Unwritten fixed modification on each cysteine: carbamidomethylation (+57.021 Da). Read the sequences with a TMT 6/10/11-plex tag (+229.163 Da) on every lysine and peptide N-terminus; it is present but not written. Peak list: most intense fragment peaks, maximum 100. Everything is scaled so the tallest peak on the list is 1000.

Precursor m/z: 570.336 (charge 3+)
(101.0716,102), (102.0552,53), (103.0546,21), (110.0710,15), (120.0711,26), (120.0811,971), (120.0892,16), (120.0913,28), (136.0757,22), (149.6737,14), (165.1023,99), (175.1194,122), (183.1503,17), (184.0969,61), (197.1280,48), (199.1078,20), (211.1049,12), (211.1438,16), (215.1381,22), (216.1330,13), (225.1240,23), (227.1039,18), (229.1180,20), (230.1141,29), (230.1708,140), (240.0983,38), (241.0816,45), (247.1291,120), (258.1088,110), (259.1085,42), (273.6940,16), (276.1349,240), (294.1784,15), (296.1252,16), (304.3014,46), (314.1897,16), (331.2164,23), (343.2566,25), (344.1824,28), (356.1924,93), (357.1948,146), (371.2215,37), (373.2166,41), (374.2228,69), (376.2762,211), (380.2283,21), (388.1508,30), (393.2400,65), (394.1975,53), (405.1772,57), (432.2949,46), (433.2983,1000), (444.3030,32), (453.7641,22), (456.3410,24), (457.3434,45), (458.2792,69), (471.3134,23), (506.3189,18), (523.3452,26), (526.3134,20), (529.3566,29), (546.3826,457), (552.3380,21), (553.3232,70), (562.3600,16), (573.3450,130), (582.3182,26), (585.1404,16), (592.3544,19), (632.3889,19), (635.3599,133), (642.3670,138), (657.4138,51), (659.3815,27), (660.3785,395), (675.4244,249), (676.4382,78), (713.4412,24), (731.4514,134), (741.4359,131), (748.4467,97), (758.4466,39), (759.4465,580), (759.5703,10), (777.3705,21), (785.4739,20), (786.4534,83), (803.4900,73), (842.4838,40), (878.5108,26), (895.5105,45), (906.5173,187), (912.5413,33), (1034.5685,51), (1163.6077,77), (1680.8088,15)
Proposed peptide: TLESVFQELGK [99%]
Elemental formula: C72[13C]8H131N15[15N]2O23
Theoretical neutral mass: 1707.9813 Da
Share of listed intensity explained: 70%
Neutral mass: 1707.986 Da
Peptide ends: one end was not made by the enzyme
Residues the ladder does not order: none
Annotation: 101.0716 -> imm Q, 102.0552 -> imm E, 120.0811 -> imm F, 230.1141 -> int(QE-CO), 230.1708 -> intact tag, 240.0983 -> int(QE-H2O), 258.1088 -> int(QE), 273.6940 -> y3++, 276.1349 -> int(FQ), 331.2164 -> b1+, 376.2762 -> y1+, 393.2400 -> y5-H2O++, 405.1772 -> int(FQE), 433.2983 -> y2+, 444.3030 -> b2+, 529.3566 -> y3-NH3+, 546.3826 -> y3+, 573.3450 -> b3+, 642.3670 -> b4-H2O+, 657.4138 -> y4-H2O+, 660.3785 -> b4+, 675.4244 -> y4+, 731.4514 -> a5+, 741.4359 -> b5-H2O+, 759.4465 -> b5+, 785.4739 -> y5-H2O+, 786.4534 -> y5-NH3+, 803.4900 -> y5+, 906.5173 -> b6+, 1034.5685 -> b7+, 1163.6077 -> b8+

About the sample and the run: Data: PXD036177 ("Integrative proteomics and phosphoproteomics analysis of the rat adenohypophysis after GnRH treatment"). Organism of origin: Rattus norvegicus. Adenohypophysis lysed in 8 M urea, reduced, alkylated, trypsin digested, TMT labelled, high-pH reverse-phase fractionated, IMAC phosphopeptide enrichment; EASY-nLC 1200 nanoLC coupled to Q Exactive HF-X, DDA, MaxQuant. The enzyme used for digestion was trypsin. Fragmentation was done with HCD.